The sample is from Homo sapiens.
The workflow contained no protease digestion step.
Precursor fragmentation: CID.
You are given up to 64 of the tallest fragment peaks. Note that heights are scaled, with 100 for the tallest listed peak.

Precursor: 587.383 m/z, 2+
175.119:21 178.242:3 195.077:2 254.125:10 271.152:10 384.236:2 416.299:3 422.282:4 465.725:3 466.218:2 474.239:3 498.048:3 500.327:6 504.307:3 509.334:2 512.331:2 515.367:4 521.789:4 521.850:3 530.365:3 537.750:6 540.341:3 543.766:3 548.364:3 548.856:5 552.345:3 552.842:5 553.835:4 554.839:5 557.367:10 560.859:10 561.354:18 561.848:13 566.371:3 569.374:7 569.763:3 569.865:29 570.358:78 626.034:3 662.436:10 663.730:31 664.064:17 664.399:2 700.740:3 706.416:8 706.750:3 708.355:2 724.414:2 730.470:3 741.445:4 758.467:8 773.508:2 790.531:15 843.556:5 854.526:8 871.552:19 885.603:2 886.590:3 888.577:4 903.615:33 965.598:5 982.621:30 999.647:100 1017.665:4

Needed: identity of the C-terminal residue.
Arginine (R).

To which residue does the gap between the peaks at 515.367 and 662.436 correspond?
gap=147.069; residue=phenylalanine (F); residue mass=147.068

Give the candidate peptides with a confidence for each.
#1 NRIKFVIKR	near certain, 99%

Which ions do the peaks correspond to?
175.119 y1
254.125 b2-NH3
271.152 b2
384.236 b3
416.299 y3
500.327 b8++
512.331 b4
515.367 y4
521.850 y8-NH3++
530.365 y8++
662.436 y5
730.470 a6
741.445 b6-NH3
758.467 b6
773.508 y6-NH3
790.531 y6
843.556 a7
854.526 b7-NH3
871.552 b7
886.590 y7-NH3
903.615 y7
982.621 b8-NH3
999.647 b8

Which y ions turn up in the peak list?
y1, y3, y4, y5, y6, y7 and y8.